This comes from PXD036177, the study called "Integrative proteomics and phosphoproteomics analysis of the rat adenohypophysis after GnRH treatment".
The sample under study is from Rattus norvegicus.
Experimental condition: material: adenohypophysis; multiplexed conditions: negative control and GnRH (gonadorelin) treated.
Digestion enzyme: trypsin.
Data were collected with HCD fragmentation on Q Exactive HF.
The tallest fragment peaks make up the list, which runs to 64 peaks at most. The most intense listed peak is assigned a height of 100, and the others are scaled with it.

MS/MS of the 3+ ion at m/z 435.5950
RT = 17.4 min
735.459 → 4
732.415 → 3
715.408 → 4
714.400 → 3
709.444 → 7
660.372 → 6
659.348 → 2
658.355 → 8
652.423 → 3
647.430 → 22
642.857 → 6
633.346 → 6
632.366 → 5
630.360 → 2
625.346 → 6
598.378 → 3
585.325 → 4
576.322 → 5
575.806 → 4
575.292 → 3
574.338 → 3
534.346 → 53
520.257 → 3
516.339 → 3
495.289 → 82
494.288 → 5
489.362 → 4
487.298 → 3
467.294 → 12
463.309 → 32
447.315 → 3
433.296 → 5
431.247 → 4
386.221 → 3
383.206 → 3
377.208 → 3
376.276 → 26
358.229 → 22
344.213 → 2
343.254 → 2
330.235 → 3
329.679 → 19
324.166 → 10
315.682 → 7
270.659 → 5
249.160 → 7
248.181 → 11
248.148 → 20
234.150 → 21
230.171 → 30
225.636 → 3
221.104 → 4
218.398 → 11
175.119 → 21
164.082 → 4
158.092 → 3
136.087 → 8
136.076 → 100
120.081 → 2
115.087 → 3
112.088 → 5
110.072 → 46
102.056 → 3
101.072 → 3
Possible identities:
#1 (tmt)-QHYLASK(tmt) (0.99)
Modifications: a TMT 6/10/11-plex tag on the N-terminus and a TMT 6/10/11-plex tag on K7
Elemental formula: C54[13C]8H99N13[15N]2O15
Backbone bonds with an ion: 6 of 6
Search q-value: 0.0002
Protein match: F-box protein 10 (Fbxo10, A0ABK0LMG6)
Precursor neutral mass: 1303.763 Da
Order not shown by the fragments: none
Matched peaks:
ion	m/z
immonium Q	101.07
immonium H	110.07
immonium Y	136.08
cleaved tag	230.17
b2²⁺	248.15
b3²⁺	329.68
a1	330.24
b1	358.23
y1	376.28
b4²⁺	386.22
y2	463.31
a2	467.29
b2	495.29
y3-H2O	516.34
y3	534.35
a3	630.36
y4	647.43
b3	658.36